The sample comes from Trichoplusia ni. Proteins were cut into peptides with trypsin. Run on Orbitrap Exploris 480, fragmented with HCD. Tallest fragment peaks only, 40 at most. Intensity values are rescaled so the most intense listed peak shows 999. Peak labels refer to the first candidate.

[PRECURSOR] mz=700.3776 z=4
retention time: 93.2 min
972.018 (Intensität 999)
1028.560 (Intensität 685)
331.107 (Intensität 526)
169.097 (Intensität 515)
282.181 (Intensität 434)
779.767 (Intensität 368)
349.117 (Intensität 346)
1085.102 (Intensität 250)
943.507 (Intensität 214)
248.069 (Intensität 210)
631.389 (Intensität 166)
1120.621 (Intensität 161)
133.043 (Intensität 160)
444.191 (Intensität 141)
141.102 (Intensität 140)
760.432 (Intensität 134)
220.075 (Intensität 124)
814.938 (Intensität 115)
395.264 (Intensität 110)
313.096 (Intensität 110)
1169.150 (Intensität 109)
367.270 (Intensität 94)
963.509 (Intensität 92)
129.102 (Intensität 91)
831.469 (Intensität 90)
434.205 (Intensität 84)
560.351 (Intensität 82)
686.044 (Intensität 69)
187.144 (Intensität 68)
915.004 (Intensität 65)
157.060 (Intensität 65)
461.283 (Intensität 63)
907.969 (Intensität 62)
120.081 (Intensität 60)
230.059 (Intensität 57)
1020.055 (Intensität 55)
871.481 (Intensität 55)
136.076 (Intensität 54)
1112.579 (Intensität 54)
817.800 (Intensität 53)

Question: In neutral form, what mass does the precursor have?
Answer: The neutral mass is 2797.481 Da, from (m/z − 1.00728) × 4.

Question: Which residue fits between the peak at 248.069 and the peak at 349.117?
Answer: A residue mass of 101.048, that of threonine (T), matches the observed gap of 101.048.

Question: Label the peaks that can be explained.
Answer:
129.102 y1-H2O
133.043 a1
141.102 int(PA-CO)
169.097 int(PA)
220.075 a2
230.059 b2-H2O
248.069 b2
282.181 int(LPA)
331.107 b3-H2O
349.117 b3
395.264 int(LPAI)
444.191 b4-H2O
461.283 y4
560.351 y5
631.389 y6
686.044 y20+++
760.432 y7
779.767 y23+++
814.938 y15++
831.469 y8
871.481 y16++
915.004 y17++
943.507 y18++
963.509 y19-NH3++
972.018 y19++
1020.055 y20-NH3++
1028.560 y20++
1085.102 y21++
1120.621 y22++
1169.150 y23++

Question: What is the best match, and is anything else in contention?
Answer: C[Carbamidomethyl]STLPAILGGSLPRLSSEQAEAVSRAK - secure, 99%

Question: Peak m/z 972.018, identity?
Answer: m/z 972.018 is identified as y19++, representing the last 19 residues (GGSLPRLSSEQAEAVSRAK), charge 2+.

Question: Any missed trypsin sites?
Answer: Missed cleavages: 2; C-terminal to R14 and R25.

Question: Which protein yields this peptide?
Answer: Poly(U)-binding-splicing factor half pint (LOC113503597, A0A7E5WL31), residues 92 to 118.

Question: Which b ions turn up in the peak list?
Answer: b2 and b3.